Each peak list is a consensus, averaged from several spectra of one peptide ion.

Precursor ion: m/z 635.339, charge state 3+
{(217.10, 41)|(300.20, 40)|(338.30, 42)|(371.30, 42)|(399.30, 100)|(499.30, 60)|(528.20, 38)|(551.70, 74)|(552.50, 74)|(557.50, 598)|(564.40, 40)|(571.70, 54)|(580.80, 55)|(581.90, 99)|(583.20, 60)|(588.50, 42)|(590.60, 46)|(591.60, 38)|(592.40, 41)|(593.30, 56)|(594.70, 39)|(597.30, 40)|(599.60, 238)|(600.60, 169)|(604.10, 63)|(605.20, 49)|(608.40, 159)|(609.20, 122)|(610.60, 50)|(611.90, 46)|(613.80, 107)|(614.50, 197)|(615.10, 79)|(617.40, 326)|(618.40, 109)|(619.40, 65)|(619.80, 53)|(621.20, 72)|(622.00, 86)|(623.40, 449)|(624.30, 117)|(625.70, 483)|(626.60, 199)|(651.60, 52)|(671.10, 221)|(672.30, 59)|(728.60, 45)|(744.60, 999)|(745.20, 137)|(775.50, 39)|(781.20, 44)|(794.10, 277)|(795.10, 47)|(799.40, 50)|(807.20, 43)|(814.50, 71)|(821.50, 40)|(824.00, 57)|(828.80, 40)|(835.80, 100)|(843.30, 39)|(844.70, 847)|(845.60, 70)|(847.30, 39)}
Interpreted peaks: 499.30 (y(5)), 614.50 (y(12)++), 671.10 (y(13)++ +L), 744.60 (y(14)++ +F), 794.10 (y(15)++ +V), 844.70 (y(16)++ +T), 564.40 (b(5)), 399.30 (b(4)-H2O), 835.80 (b(16)++ or y(16)-H2O++)
Top candidate: SETVFLDEAAITKPPASK, probability 0.90
Formula: C85H138N20O29 | Share of listed intensity explained: 34% | Source protein: GRIP and coiled-coil domain-containing protein C365.11 (SPBC365.11, Q9Y7X7) | Order not shown by the fragments: S1-E2, D7-K13, P14-K18

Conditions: The sample was taken from Schizosaccharomyces pombe. The fragmentation method was CID. MS2 resolution: low (0.5 m/z tolerance).